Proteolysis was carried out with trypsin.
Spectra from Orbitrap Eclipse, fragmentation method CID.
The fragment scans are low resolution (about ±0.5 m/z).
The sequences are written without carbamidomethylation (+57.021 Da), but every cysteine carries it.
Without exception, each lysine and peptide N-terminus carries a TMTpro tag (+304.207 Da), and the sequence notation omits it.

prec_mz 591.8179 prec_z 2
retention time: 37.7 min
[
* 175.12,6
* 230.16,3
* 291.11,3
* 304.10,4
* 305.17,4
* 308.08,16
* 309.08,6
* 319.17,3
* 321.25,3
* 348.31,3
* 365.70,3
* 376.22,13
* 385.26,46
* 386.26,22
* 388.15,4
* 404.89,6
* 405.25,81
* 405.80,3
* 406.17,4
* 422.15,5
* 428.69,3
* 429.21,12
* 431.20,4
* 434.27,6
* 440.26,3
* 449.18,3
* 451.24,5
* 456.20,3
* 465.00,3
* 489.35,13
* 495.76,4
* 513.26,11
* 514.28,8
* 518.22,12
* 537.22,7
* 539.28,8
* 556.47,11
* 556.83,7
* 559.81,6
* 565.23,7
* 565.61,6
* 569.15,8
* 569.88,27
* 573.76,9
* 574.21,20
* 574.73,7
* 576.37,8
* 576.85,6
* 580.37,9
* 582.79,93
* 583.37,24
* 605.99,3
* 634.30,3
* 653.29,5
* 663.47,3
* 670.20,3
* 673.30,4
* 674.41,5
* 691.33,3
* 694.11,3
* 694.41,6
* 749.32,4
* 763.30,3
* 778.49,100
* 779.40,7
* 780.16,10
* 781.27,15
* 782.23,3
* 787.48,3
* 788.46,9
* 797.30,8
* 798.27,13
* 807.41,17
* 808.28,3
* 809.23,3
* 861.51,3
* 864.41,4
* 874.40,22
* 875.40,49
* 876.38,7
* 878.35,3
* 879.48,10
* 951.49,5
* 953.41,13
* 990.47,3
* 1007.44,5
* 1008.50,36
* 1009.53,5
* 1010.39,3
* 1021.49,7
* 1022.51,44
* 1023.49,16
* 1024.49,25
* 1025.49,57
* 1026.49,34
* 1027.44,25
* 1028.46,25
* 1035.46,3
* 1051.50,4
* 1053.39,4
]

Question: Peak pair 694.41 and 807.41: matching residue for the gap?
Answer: That is a gap of 113.00, so it matches leucine or isoleucine (L/I) (residue mass 113.08).

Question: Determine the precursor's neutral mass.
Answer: From (m/z − 1.00728) × 2 we get 1181.621 Da.

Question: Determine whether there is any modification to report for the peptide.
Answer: None to report.

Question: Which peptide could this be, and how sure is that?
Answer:
- ALSSDTER [99%]

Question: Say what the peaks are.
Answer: 778.49 -> b5, 582.79 -> precursor-H2O(2+), 405.25 -> y3, 1008.50 -> b7, 807.41 -> y7, 376.22 -> b1, 489.35 -> b2, 879.48 -> b6, 576.37 -> b3, 779.40 -> b5 isotope, 175.12 -> y1, 694.41 -> y6, 1009.53 -> b7 isotope, 388.15 -> y3-NH3, 808.28 -> y7 isotope, 990.47 -> b7-H2O, 663.47 -> b4, 348.31 -> a1, 861.51 -> b6-H2O